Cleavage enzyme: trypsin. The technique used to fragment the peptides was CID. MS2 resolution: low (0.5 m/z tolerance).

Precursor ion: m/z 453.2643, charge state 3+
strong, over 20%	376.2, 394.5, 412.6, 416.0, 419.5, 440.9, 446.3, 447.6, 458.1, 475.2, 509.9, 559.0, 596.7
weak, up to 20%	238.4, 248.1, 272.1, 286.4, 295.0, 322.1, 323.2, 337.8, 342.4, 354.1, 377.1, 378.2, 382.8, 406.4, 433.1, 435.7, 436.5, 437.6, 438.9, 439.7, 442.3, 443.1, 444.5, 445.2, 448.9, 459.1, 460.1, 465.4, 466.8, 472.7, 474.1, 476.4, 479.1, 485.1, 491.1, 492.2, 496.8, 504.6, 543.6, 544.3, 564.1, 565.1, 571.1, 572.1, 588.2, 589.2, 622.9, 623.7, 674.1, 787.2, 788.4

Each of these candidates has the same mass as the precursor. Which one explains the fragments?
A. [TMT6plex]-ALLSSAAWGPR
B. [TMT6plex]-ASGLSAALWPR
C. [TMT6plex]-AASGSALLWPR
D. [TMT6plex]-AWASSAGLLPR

C, i.e. [TMT6plex]-AASGSALLWPR. Matched b and y fragment ions: 3 for A, 7 for B, 9 for C and 2 for D.

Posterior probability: 90%
Marked peaks:
272.1: y2
394.5: b7 2+
412.6: y7-H2O 2+
458.1: y3
571.1: y4
572.1: y4 M+1
674.1: b6
787.2: b7